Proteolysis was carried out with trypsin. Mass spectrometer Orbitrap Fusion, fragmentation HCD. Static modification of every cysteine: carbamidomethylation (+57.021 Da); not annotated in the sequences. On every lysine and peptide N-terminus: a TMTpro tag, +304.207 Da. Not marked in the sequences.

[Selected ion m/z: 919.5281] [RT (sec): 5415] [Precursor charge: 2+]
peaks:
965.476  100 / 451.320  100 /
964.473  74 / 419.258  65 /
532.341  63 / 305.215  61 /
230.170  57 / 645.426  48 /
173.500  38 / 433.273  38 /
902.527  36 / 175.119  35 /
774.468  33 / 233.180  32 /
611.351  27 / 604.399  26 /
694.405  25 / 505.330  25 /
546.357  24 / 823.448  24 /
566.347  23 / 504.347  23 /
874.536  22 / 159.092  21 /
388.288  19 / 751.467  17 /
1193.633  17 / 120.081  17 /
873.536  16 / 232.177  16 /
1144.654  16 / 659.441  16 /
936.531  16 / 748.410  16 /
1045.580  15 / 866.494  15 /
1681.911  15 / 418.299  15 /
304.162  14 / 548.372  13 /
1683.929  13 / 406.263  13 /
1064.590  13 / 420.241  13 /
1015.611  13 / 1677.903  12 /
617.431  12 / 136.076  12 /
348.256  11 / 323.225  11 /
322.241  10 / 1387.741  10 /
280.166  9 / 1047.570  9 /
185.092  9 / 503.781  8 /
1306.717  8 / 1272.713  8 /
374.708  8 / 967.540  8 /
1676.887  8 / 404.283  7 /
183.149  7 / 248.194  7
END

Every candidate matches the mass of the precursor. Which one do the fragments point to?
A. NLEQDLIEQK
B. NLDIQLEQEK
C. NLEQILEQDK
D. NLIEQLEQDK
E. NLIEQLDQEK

Candidate D.

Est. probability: 99%
Ion assignments: y1+ = 451.320, y2+ = 566.347, y3+ = 694.405, y4+ = 823.448, y5+ = 936.531, y6+ = 1064.590, y7+ = 1193.633, y8+ = 1306.717, b1+ = 419.258, b2+ = 532.341, b3+ = 645.426, b4+ = 774.468, b5+ = 902.527, b6+ = 1015.611, b7+ = 1144.654, b8+ = 1272.713, b9+ = 1387.741, y6-NH3+ = 1047.570, a2+ = 504.347, a3+ = 617.431, a5+ = 874.536, cleaved tag = 305.215